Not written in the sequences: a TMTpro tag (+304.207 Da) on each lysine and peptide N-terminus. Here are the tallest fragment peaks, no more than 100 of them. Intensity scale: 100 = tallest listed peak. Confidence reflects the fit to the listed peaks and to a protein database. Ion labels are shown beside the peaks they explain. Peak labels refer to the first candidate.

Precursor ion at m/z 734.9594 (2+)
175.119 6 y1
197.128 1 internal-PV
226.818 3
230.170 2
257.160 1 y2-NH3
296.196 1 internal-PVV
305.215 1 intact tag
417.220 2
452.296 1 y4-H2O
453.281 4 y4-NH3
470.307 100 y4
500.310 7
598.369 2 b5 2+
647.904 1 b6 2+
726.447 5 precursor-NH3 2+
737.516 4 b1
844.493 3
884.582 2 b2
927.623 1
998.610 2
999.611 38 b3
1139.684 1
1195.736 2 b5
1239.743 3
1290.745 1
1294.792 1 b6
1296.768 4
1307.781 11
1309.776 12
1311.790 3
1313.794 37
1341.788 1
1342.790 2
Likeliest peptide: KFDPVVR, confident, 98%
Modifications: only the fixed ones
Calculated mass: 1467.9059 Da
Precursor error: -1.1 ppm
Share of listed intensity explained: 64%
Cleavages seen: 5 of 6
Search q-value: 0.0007
Neutral mass: 1467.904 Da

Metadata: The sample was digested using trypsin. Instrument | Orbitrap Fusion Lumos.